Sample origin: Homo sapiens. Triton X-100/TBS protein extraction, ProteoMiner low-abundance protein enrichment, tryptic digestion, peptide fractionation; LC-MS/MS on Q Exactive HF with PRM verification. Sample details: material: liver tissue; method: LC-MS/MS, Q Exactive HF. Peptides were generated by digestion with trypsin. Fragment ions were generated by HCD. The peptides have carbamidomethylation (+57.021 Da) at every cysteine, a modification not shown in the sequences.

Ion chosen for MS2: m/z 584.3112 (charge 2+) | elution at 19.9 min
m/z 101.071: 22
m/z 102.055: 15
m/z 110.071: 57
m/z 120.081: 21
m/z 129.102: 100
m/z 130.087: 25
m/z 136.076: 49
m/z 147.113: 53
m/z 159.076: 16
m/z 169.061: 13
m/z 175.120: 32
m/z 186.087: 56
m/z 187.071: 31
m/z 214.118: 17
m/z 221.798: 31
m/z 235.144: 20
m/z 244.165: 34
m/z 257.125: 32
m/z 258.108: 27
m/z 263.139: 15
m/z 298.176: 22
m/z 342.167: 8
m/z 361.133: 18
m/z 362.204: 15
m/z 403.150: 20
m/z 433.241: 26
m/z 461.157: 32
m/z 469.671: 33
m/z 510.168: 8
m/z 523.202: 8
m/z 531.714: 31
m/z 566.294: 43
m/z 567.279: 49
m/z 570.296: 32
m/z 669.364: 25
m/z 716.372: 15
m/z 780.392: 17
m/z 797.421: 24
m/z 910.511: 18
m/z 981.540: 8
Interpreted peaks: {"147.113": "y1 +K", "362.204": "y4 +GSA", "433.241": "y5 +A", "570.296": "y6 +H", "669.364": "y7 +V", "797.421": "y8 +Q", "910.511": "y9 +L", "981.540": "y10 +A", "187.071": "b2 +GQ[Deamidated]", "258.108": "b3 +A", "129.102": "y1-H2O", "130.087": "y1-NH3", "780.392": "y8-NH3", "169.061": "b2-H2O", "159.076": "a2", "101.071": "immonium Q", "110.071": "immonium H"}
Best match: GQ[Deamidated]ALQVHAGSAK, likely, 65%; or GQALQVHAGSAK with an M+1 precursor, long shot, 35%
The extra dalton could be deamidation or an isotope peak.
Protein match: Peroxisomal 2,4-dienoyl-CoA reductase [(3E)-enoyl-CoA-producing] (DECR2, Q9NUI1)
Residues: 171-182
Observed mass: 1166.608 Da